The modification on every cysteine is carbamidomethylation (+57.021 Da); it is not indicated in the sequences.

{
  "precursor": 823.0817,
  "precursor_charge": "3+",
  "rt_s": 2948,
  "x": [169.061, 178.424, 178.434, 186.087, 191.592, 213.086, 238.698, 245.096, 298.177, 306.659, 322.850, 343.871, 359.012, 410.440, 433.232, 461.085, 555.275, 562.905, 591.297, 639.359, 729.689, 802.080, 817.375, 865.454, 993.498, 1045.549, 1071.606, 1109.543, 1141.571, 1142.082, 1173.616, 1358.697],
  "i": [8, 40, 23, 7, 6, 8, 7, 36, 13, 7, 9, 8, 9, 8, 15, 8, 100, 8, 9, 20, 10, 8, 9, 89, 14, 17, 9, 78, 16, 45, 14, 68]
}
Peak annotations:
y6: 639.359
y8: 865.454
y8++: 433.232
y10: 1109.543
y10++: 555.275
y21++: 1141.571
b2: 186.087
b13: 1358.697
y10-CH4SO: 1045.549
b2-NH3: 169.061
internal PM(+15.99): 245.096
internal PLS: 298.177
Peptide call: GQPLSPEKYVTSAPM(+15.99)PEPQAPGR(+14.02) (confidence 35%)

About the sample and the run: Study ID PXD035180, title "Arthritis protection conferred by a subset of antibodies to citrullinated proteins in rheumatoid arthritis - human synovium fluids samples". organism=Homo sapiens. Sample conditions: material: synovial fluid, immunoprecipitated; clinical group: rheumatoid arthritis. Proteolytic enzyme: trypsin. Run on Orbitrap Fusion Lumos, fragmented with HCD.